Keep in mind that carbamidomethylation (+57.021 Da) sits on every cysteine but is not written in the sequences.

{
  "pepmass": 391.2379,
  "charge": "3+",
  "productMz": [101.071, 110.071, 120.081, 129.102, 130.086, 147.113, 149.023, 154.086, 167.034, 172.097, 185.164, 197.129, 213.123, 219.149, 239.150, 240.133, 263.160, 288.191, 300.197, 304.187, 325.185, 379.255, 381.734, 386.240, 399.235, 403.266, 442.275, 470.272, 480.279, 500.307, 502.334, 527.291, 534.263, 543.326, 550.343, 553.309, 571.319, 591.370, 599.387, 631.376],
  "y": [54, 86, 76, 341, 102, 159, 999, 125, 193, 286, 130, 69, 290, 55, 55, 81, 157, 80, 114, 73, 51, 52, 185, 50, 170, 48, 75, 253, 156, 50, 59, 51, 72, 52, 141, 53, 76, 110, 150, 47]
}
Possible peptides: {"VIAEKDKQLK": 0.90}
Modified residues: none
Calculated monoisotopic mass: 1170.6972 Da
Precursor mass error: -4.6 ppm
Explained intensity: 18%
Bonds covered: 3 of 9
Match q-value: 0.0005
Measured neutral mass: 1170.692 Da
Identified fragments: 147.113 y1, 631.376 y5, 480.279 y8++, 129.102 y1-H2O, 130.086 y1-NH3, 185.164 a2, 101.071 imm Q

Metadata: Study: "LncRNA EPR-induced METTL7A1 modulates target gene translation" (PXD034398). Origin (species): Mus musculus. Anti-FLAG immunoaffinity purification from lysates of NMuMG cells stably expressing FLAG-METTL7A1 or empty vector; proteins analysed by LC-MS/MS on a Q Exactive. The enzyme used for digestion was trypsin. The peptides were measured on Q Exactive.